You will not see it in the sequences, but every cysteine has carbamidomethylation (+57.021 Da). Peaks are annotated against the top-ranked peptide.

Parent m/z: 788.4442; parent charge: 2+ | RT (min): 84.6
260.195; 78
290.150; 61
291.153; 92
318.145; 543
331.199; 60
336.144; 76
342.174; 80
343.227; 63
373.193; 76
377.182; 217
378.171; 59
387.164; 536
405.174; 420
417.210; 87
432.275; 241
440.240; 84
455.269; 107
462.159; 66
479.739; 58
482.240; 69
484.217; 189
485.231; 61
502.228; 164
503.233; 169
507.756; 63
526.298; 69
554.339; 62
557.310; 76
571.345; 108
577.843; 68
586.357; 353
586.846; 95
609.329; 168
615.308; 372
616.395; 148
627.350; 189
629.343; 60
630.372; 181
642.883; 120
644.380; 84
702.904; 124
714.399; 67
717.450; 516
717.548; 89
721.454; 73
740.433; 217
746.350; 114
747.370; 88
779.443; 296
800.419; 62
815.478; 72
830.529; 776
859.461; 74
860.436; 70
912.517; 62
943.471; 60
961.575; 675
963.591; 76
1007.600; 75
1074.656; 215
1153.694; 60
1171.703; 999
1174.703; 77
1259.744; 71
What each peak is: 260.195 [y2]; 432.275 [y4]; 616.395 [y6]; 717.450 [y7]; 830.529 [y8]; 961.575 [y9]; 1074.656 [y10]; 1171.703 [y11]; 586.357 [y11^2]; 318.145 [b3]; 405.174 [b4]; 502.228 [b5]; 615.308 [b6]; 746.350 [b7]; 343.227 [y3-H2O]; 1153.694 [y11-H2O]; 577.843 [y11-NH3^2]; 387.164 [b4-H2O]; 484.217 [b5-H2O]; 290.150 [a3]; 377.182 [a4]; 779.443 [p-H2O^2]; 455.269 [internal PIML]; 627.350 [internal PIMLTA]
Sequence: [+26.0157]-AGYSPIMLTALATLK (fairly high, 90%)
Modifications: an acetaldehyde adduct on the N-terminus; Mass error: -0.2 ppm; Bond coverage: 9 of 14; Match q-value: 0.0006; Taxon: Homo sapiens; Precursor neutral mass: 1574.874 Da

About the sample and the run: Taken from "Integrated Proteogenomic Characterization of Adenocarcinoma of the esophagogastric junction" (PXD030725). Derived from Homo sapiens. Proteins were proteolysed with trypsin. Instrument = autoflex.